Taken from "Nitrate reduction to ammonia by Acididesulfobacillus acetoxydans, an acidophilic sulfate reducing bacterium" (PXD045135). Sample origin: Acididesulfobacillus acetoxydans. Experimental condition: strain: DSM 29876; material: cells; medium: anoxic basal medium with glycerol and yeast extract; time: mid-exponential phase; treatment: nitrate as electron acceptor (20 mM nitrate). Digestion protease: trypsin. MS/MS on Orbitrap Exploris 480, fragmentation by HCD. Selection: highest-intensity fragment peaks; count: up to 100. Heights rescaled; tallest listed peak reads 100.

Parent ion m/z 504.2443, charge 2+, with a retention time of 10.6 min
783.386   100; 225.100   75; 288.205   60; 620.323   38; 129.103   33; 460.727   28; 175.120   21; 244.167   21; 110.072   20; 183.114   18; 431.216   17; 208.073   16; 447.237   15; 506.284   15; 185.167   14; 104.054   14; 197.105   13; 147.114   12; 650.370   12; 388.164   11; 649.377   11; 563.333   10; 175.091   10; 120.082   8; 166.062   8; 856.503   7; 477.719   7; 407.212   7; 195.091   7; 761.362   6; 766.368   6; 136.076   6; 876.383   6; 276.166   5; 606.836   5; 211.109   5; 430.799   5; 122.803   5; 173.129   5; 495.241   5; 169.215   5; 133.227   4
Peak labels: immonium M at 104.05, immonium H at 110.07, immonium Y at 136.08, y1 at 175.12, a2 at 197.11, b2 at 225.10, y2 at 276.17, b3 at 388.16, y3 at 407.21, y7^2 at 460.73, precursor-H2O^2 at 495.24, y4 at 506.28, y5 at 620.32, y6 at 783.39
Potential peptides:
1. SHYNVMTR | 99%
Modified residues: none; Chemical formula: C42H66N14O13S; Calculated monoisotopic mass: 1006.4654 Da; Explained intensity: 51%; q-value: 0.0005; Measured neutral mass: 1006.474 Da; Cleavage: one end was not made by the enzyme; Residues the ladder does not order: none